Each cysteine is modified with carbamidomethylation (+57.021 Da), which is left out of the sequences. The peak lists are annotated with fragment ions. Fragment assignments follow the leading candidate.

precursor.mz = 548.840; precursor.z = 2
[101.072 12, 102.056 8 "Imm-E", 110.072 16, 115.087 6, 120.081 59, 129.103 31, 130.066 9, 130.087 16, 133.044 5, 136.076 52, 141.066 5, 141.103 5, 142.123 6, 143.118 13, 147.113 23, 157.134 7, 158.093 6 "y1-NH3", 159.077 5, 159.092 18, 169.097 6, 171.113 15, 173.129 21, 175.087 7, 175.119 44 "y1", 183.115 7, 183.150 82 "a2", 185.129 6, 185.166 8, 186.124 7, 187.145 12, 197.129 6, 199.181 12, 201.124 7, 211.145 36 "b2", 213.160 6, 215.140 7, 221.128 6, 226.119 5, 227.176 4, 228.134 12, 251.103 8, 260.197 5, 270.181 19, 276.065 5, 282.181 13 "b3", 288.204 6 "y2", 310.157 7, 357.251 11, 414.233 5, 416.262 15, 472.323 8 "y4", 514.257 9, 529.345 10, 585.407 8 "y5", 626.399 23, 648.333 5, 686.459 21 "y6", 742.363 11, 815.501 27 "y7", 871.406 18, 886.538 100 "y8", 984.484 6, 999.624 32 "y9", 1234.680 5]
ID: PLAETLALLR
Chance of being right: 99%
Lower-ranked matches: n/a
Explained intensity: 39% | Backbone bonds with an ion: 8 of 9 | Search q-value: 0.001 | Cleavage: one end was not made by the enzyme | Residues whose order the peaks leave open: A7-L8

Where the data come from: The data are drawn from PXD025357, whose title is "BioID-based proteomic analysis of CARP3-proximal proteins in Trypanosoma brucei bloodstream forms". This one is from Trypanosoma brucei. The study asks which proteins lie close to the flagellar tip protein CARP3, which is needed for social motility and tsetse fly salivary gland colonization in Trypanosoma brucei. The peptides result from digestion with trypsin. Tandem mass spectra were obtained on Q Exactive. These are deconvoluted peaks, so an ion of higher charge, the precursor included, can appear at its 1+ m/z.